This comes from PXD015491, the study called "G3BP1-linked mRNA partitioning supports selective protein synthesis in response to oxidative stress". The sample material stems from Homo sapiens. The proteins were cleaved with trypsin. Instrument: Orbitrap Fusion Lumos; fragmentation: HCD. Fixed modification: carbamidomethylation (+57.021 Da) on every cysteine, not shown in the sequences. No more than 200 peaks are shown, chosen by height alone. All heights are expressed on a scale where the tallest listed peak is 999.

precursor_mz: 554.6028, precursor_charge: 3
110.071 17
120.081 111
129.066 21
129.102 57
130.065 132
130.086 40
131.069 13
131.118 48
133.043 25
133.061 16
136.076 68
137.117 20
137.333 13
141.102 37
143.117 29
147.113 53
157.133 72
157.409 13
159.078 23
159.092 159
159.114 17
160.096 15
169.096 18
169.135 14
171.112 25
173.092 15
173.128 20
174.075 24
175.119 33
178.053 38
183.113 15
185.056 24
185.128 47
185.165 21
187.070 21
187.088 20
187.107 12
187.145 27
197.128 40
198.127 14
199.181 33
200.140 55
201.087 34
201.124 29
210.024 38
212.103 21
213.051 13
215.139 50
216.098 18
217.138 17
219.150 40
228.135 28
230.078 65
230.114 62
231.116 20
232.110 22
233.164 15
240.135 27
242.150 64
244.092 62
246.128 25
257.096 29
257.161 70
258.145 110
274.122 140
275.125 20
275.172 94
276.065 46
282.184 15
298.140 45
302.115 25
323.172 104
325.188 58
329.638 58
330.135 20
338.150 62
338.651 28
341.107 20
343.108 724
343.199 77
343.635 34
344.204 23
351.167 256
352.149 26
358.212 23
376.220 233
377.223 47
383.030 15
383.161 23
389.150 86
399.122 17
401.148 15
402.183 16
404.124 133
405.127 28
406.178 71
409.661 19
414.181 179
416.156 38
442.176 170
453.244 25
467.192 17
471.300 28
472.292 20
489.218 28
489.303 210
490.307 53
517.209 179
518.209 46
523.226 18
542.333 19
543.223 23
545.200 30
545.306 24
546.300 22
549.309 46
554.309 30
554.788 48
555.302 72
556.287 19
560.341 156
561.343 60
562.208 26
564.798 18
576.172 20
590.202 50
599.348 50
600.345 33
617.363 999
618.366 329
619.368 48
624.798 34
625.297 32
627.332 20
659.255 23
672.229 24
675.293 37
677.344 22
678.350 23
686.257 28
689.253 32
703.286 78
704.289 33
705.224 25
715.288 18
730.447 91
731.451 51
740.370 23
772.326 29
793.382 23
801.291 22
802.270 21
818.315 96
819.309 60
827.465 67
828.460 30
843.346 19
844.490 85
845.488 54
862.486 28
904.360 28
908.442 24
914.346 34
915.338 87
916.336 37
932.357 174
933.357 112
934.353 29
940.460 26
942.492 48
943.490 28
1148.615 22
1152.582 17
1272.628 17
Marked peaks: 147.113: y1+; 275.172: y2+; 376.220: y3+; 489.303: y4+; 560.341: y5+; 617.363: y6+; 730.447: y7+; 844.490: y8+; 274.122: b2+; 389.150: b3+; 517.209: b4+; 703.286: b5+; 818.315: b6+; 932.357: b7+; 129.102: y1-H2O+; 130.086: y1-NH3+; 257.161: y2-H2O+; 258.145: y2-NH3+; 358.212: y3-H2O+; 542.333: y5-H2O+; 599.348: y6-H2O+; 827.465: y8-NH3+; 942.492: y9-NH3+; 686.257: b5-NH3+; 801.291: b6-NH3+; 914.346: b7-H2O+; 915.338: b7-NH3+; 246.128: a2+; 675.293: a5+; 904.360: a7+; 129.066: internal-GA; 143.117: internal-LG-CO; 157.133: internal-AL-CO; 171.112: internal-LG; 185.128: internal-AL; 187.145: internal-LT-CO; 197.128: internal-LT-H2O; 200.140: internal-NL-CO; 212.103: internal-TQ-H2O; 215.139: internal-LT; 216.098: internal-DQ-CO; 228.135: internal-NL; 230.078: internal-DN; 230.114: internal-TQ; 242.150: internal-LGA; 244.092: internal-DQ; 276.065: internal-CD; 302.115: internal-WD; 325.188: internal-LTQ-H2O; 343.199: internal-LTQ; 404.124: internal-CDQ; 416.156: internal-WDN; 545.200: internal-DQWD; 590.202: internal-CDQW; 133.043: Imm-C(cam); 159.092: Imm-W; 160.096: Imm-W isotope; 231.116: internal-TQ isotope; 275.125: b2+ isotope; 344.204: internal-LTQ isotope; 377.223: y3+ isotope; 405.127: internal-CDQ isotope; 490.307: y4+ isotope; 518.209: b4+ isotope; 561.343: y5+ isotope; 618.366: y6+ isotope; 619.368: y6+ 2nd isotope; 704.289: b5+ isotope; 731.451: y7+ isotope; 845.488: y8+ isotope; 916.336: b7-NH3+ isotope; 933.357: b7+ isotope; 934.353: b7+ 2nd isotope; 943.490: y9-NH3+ isotope
Candidates, best first:
1. ICDQWDNLGALTQK (confident, 99%)
Precursor mass error: -0.8 ppm | Intensity explained: 58% | Source protein: Alpha-actinin-1 (ACTN1, P12814) | Protein positions: 479-492 | Order not fixed by the main ion series: I1-C2